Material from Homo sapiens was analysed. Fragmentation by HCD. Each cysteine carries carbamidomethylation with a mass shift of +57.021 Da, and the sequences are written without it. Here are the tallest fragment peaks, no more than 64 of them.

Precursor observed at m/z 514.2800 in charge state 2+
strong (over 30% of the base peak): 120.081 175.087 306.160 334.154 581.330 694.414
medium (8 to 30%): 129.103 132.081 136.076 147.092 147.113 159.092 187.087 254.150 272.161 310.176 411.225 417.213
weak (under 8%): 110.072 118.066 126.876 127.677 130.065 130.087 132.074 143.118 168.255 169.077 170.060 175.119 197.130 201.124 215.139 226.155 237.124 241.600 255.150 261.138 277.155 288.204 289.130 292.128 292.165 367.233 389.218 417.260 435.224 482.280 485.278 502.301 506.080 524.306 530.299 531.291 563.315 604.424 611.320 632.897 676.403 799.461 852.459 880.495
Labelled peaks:
- 694.414: y6
- 120.081: imm(F)
- 306.160: a2
- 581.330: y5
- 334.154: b2
- 310.176: y2
- 411.225: y3
- 129.103: y1-H2O
- 159.092: imm(W)
- 136.076: imm(Y)
- 147.113: y1
- 254.150: internal GLT-H2O
- 272.161: internal GLT
- 676.403: y6-H2O
- 130.087: y1-NH3
- 524.306: y4
- 880.495: y7
- 215.139: internal LT
- 292.165: y2-H2O
- 435.224: internal GLTY
- 563.315: y5-H2O
- 197.130: internal LT-H2O
Match: FWIGLTYK - 0.90
Modifications: none | Matched intensity: 65% | Backbone bonds with an ion: 7 of 7 | Neutral mass: 1026.545 Da | Stretches of unproven order: none